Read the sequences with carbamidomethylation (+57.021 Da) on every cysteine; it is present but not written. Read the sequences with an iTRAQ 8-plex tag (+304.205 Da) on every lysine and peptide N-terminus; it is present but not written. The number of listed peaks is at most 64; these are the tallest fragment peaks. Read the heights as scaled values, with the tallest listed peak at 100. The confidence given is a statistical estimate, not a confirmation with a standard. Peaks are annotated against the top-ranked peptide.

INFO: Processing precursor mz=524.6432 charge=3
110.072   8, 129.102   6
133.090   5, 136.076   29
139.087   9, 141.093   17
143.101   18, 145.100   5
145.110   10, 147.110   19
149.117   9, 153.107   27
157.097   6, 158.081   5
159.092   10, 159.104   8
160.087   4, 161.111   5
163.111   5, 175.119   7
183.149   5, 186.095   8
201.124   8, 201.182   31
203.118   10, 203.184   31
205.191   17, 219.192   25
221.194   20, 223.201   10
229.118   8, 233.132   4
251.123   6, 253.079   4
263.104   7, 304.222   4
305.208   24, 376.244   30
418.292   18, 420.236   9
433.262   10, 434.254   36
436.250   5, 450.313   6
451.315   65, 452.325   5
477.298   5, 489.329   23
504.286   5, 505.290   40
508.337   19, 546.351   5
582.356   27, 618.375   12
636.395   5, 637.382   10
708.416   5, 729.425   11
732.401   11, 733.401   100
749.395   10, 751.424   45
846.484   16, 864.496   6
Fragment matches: {"451.32": "y1 +K", "508.34": "y2 +G", "637.38": "y3 +E", "708.42": "y4 +A", "376.24": "b1 +A", "489.33": "b2 +L", "636.40": "b3 +F", "751.42": "b4 +D", "864.50": "b5 +L", "733.40": "b4-18", "846.48": "b5-18", "305.21": "tag ion"}
Candidate: ALFDLAEGK (99%)
PTMs: only the fixed ones
Elemental formula: C58[13C]14H118N16[15N]2O20
Calculated mass: 1570.9180 Da
Intensity explained: 36%
Cleavages seen: 8 of 8
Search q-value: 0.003
Observed mass: 1570.908 Da

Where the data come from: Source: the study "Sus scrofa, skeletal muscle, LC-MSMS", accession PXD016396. Sample organism: Sus scrofa domesticus. The sample: run type: fraction series; strain: Duroc x Landrace x Large White crossbred; material: longissimus dorsi skeletal muscle; multiplexed diets: control (1.31% lysine), lysine deficiency (0.83% lysine), lysine rescue, pooled reference; fraction: 14. The enzyme used for digestion was trypsin. Measured on Orbitrap Fusion (HCD).